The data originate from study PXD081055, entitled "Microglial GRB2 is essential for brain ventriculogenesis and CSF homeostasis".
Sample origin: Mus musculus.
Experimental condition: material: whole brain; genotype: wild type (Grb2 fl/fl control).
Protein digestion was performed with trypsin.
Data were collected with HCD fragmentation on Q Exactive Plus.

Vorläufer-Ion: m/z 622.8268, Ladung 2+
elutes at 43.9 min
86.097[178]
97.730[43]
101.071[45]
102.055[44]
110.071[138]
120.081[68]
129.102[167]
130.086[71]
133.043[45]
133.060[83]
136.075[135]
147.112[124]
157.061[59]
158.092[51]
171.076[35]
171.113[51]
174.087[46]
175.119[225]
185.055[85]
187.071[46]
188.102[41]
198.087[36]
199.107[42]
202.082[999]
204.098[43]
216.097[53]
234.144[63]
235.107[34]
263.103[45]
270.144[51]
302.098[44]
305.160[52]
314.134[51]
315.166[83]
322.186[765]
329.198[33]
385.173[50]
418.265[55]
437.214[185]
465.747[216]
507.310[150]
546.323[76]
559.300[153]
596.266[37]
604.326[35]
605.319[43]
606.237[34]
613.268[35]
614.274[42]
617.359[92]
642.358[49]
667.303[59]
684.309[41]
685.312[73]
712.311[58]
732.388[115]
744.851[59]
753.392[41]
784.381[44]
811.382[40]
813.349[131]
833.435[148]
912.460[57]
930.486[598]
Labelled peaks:
86.10	immonium L/I
129.10	y1-H2O
130.09	y1-NH3
147.11	y1
171.11	int. AV
174.09	a2
185.06	b2-NH3
187.07	int. DA
199.11	int. PT
202.08	b2
314.13	int. PTD
315.17	b3
385.17	int. PTDA
418.27	y4
465.75	y10++
546.32	y6
617.36	y7
732.39	y8
833.44	y9
930.49	y10
Best hit: SNLPTDAGATAVK
Conf.: very high
Also possible: none close
Modified residues: none
Chemical formula: C52H89N15O20
Precursor error: -1.4 ppm
Protein: Phosphatidylinositol 3,4,5-trisphosphate-dependent Rac exchanger 1 protein (Prex1, Q69ZK0)
Taxon: Mus musculus
Stretches of unproven order: S1-N2, G8-A9, T10-V12